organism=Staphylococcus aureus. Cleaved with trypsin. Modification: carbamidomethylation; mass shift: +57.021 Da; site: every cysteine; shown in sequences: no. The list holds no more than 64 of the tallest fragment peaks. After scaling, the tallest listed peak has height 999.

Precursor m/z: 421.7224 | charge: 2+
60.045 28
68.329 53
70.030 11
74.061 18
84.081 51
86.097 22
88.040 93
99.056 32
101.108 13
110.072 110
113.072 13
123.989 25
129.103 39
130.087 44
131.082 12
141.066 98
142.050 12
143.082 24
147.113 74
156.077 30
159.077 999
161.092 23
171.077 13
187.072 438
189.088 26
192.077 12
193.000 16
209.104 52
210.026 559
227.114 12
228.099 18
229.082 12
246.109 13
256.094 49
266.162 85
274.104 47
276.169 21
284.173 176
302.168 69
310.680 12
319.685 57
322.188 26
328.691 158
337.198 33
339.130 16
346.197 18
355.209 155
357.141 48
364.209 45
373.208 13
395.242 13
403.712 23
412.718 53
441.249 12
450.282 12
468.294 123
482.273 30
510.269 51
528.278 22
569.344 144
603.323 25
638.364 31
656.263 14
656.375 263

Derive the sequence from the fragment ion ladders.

Since the precursor at m/z 421.7224 has charge 2+, its neutral mass is 841.430 Da.

From a start of water plus a proton (19.018), the y ions read from the C-terminal end:
y1 147.113: +128.095 = K
y2 284.173: +137.060 = H
y3 355.209: +71.036 = A
y4 468.294: +113.085 = L/I
y5 569.344: +101.050 = T
y6 656.375: +87.031 = S
Final y -> MH+: 186.06 = a gap (could be W, or A + D, or E + G, in either order)

b series, read from the N-terminus, beginning at a proton (1.007):
b 187.072: +186.065 = a gap (could be W, or A + D, or E + G, in either order)
b 274.104: +87.032 = S

These steps get as far as [186.065 Da]STLAHK, leaving the gaps open. L is written for L/I.

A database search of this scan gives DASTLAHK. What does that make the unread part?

186.065 = DA (calculated 186.064)
Peptide mass: 841.429 Da (calculated).

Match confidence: firm, 99%
Peak identities: 60.045 immonium S, 74.061 immonium T, 84.081 immonium K-NH3, 86.097 immonium L/I, 88.040 a1, 101.108 immonium K, 110.072 immonium H, 129.103 y1-H2O, 130.087 y1-NH3, 147.113 y1, 159.077 a2, 161.092 int ST-CO, 171.077 int ST-H2O, 187.072 b2, 189.088 int ST, 209.104 int AH, 246.109 a3, 256.094 b3-H2O, 266.162 y2-H2O, 274.104 b3, 276.169 y5-H2O^2, 284.173 y2, 319.685 y6-H2O^2, 322.188 int LAH, 328.691 y6^2, 337.198 y3-H2O, 355.209 y3, 357.141 b4-H2O, 364.209 y7^2, 373.208 int ASTL, 412.718 precursor-H2O^2, 450.282 y4-H2O, 468.294 y4, 569.344 y5, 638.364 y6-H2O, 656.375 y6